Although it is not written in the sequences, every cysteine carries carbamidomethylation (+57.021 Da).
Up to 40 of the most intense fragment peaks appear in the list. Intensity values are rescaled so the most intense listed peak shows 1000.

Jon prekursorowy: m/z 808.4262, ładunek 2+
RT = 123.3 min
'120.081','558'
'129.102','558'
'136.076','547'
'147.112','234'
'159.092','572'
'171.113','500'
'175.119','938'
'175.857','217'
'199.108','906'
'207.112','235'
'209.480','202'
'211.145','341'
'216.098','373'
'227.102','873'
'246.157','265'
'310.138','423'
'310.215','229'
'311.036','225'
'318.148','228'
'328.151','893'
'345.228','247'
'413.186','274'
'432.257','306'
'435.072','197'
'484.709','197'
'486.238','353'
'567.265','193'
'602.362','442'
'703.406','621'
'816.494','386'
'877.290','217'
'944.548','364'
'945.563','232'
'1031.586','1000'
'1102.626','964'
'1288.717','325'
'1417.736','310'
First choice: TPEWASQLTGISVAR (99%)
Modifications: none; Chemical formula: C71H114N20O23; Theoretical neutral mass: 1614.8366 Da; Precursor mass error: +0.8 ppm; Matched intensity: 70%; From protein: Dimethyl sulfoxide reductase chain A (dmsA, B4EZ02); Organism: Proteus mirabilis
Fragment annotation: 159.092 -> immonium W, 171.113 -> a2, 175.119 -> y1, 199.108 -> b2, 216.098 -> SQ internal, 227.102 -> PE internal, 246.157 -> y2, 310.138 -> b3-H2O, 328.151 -> b3, 345.228 -> y3, 413.186 -> PEW internal, 432.257 -> y4, 567.265 -> b5-H2O, 602.362 -> y6, 703.406 -> y7, 816.494 -> y8, 944.548 -> y9, 1031.586 -> y10, 1102.626 -> y11, 1288.717 -> y12, 1417.736 -> y13

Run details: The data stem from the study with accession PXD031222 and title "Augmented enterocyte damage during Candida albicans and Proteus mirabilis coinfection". Species in the dataset: Candida albicans and Proteus mirabilis HI4320. Sample conditions: strain: HI4320; medium: KBM cell culture medium; treatment: none (unconditioned medium); time: 5 h. Cleaved with trypsin. Tandem mass spectra were obtained on Q Exactive HF.